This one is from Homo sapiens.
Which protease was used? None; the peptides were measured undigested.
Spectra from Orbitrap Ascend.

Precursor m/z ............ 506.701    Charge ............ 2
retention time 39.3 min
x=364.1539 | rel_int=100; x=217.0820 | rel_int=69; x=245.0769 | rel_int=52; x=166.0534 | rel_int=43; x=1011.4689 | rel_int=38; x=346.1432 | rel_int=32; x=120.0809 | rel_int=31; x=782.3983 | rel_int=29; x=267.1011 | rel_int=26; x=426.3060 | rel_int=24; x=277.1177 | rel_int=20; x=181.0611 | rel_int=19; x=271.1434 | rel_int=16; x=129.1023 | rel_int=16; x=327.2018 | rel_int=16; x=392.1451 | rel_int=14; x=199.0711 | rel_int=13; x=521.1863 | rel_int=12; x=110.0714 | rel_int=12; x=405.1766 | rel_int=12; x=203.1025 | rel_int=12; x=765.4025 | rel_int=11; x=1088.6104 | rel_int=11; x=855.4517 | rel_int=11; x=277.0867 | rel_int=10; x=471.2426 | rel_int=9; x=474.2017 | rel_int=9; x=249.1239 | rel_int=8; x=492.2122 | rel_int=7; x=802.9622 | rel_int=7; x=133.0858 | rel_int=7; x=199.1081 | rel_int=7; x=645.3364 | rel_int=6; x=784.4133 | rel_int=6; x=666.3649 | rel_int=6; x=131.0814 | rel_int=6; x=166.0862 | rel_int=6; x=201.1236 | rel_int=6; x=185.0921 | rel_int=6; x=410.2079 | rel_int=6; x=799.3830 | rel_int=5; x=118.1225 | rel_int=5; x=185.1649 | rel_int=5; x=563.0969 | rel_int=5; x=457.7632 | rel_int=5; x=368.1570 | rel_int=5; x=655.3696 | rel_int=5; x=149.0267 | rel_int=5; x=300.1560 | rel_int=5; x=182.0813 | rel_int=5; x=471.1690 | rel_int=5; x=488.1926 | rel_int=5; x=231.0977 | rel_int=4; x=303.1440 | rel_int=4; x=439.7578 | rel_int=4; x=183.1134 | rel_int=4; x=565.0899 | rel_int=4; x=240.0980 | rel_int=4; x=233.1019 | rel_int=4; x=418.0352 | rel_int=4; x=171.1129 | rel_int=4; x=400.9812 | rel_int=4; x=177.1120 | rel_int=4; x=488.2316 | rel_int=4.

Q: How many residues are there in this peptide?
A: Peptide length = 8 residues.

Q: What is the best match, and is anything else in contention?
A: DEFEQPTM(ox)
Conf.: very high, 99%

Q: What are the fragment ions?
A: y1 = 166.0534, y2 = 267.1011, y3 = 364.1539, y4 = 492.2122, b2 = 245.0769, b3 = 392.1451, b4 = 521.1863, y2-CH4SO = 203.1025, y3-CH4SO = 300.1560, y3-H2O = 346.1432, y4-H2O = 474.2017, a2 = 217.0820, internal PT-CO = 171.1129, internal PT = 199.1081, internal EF-CO = 249.1239, internal EF = 277.1177, internal FEQ = 405.1766, imm F = 120.0809
Another precursor seems to contribute: SAAELRHVM (2+), giving y5 = 655.3696, b7 = 765.4025, y6 = 784.4133, y7 = 855.4517